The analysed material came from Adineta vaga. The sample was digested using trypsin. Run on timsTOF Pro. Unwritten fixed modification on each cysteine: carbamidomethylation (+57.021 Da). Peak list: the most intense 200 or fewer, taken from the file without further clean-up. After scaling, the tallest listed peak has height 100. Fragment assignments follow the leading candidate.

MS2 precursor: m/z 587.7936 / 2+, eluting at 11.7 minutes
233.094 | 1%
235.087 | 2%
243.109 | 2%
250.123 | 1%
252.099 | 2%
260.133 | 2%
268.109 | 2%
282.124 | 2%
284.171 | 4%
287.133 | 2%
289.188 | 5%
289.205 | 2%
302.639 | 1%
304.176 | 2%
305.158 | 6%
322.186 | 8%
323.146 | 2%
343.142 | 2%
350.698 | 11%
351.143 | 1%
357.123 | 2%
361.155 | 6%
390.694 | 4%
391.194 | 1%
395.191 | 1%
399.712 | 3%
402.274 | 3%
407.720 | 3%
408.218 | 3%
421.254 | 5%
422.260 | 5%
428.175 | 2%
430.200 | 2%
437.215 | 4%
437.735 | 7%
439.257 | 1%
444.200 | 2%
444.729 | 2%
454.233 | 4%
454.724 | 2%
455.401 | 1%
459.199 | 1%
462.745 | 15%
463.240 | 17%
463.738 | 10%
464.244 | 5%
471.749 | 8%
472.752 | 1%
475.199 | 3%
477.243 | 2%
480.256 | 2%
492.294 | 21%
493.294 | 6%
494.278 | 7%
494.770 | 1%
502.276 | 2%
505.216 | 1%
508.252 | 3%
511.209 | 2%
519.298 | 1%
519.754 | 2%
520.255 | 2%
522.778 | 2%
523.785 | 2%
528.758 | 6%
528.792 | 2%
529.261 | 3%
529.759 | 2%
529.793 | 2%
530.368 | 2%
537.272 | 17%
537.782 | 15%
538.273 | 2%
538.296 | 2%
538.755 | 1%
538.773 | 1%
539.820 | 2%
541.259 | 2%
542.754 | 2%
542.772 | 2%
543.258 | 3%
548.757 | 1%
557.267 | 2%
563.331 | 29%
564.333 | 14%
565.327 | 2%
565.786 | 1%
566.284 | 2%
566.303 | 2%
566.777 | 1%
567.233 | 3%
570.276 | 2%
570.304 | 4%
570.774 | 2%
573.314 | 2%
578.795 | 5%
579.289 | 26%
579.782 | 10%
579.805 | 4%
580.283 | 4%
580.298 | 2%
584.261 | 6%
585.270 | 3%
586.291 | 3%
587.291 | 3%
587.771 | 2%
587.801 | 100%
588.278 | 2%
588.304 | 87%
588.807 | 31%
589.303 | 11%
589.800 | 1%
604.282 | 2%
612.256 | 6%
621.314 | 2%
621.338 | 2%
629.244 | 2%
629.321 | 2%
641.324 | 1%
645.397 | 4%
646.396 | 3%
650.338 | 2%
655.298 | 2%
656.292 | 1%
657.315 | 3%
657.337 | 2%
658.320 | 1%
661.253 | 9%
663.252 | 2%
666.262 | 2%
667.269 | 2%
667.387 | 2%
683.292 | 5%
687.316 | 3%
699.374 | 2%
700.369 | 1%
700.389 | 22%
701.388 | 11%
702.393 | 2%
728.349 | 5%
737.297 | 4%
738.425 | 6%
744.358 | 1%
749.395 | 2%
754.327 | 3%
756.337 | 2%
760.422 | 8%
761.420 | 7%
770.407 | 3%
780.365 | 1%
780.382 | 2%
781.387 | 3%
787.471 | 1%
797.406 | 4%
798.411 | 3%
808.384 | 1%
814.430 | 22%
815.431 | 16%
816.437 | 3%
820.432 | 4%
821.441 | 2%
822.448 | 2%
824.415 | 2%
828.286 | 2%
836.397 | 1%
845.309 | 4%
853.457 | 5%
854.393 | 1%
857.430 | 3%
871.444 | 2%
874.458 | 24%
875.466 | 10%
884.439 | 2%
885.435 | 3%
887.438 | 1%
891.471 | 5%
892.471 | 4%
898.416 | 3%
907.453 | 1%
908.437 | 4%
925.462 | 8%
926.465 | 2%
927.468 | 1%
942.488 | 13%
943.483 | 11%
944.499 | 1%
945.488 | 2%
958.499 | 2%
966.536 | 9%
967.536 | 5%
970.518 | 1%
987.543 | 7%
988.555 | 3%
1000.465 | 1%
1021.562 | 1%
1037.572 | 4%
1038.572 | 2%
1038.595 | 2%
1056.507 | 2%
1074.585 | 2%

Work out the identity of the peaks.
{"233.09": "b2", "243.11": "int(QN)", "304.18": "y2-H2O", "305.16": "y2-NH3", "322.19": "y2", "323.15": "int(NHA)", "343.14": "b3-H2O", "350.70": "y6 2+", "361.16": "b3", "407.72": "y7 2+", "421.25": "y3", "463.24": "y8-NH3 2+", "463.74": "y8-NH3 2+ iso1", "464.24": "y8-NH3 2+ iso2", "471.75": "y8 2+", "475.20": "b4", "492.29": "y4", "493.29": "y4 iso1", "511.21": "int(MQNH)", "528.76": "y9-NH3 2+", "529.26": "y9-NH3 2+ iso1", "529.76": "y9-NH3 2+ iso2", "537.27": "y9 2+", "563.33": "y5", "564.33": "y5 iso1", "578.80": "precursor-H2O 2+", "584.26": "a5", "585.27": "a5 iso1", "612.26": "b5", "655.30": "a6", "666.26": "b6-NH3", "683.29": "b6", "700.39": "y6", "701.39": "y6 iso1", "702.39": "y6 iso2", "737.30": "b7-NH3", "754.33": "b7", "797.41": "y7-NH3", "798.41": "y7-NH3 iso1", "814.43": "y7", "815.43": "y7 iso1", "816.44": "y7 iso2", "925.46": "y8-NH3", "926.47": "y8-NH3 iso1", "927.47": "y8-NH3 iso2", "942.49": "y8", "1000.47": "b9", "1056.51": "y9-NH3"}

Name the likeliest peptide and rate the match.
TMQNHAAVFR
ID confidence: secure